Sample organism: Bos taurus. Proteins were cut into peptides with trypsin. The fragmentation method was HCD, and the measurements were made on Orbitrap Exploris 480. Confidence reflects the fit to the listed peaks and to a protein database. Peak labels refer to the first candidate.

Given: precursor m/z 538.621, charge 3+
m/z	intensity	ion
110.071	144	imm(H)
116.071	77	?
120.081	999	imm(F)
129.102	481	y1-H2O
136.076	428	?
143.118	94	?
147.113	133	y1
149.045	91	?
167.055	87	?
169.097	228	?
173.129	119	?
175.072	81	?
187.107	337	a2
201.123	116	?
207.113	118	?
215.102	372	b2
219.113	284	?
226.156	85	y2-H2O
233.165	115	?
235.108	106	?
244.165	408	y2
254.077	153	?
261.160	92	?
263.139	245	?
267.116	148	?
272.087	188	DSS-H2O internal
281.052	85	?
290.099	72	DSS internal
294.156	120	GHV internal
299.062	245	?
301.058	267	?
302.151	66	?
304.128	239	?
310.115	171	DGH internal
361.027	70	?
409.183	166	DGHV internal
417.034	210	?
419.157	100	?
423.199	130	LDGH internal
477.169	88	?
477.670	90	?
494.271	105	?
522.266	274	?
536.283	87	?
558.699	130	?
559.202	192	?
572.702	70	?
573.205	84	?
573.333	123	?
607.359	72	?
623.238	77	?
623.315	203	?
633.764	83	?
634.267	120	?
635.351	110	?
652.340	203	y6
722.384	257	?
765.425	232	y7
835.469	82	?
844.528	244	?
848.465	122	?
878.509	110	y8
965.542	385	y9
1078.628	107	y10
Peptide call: VDSSFLSLLDGHVPK
Probability: 99%
Mods: none; Elemental formula: C73H116N18O23; Calculated monoisotopic mass: 1612.8461 Da; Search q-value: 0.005; Protein: Armadillo repeat containing 10 (ARMC10, A0ABI0NM64); Position in protein: 225-239; Measured neutral mass: 1612.841 Da; Order not shown by the fragments: V1-D2, S3-F5, D10-V13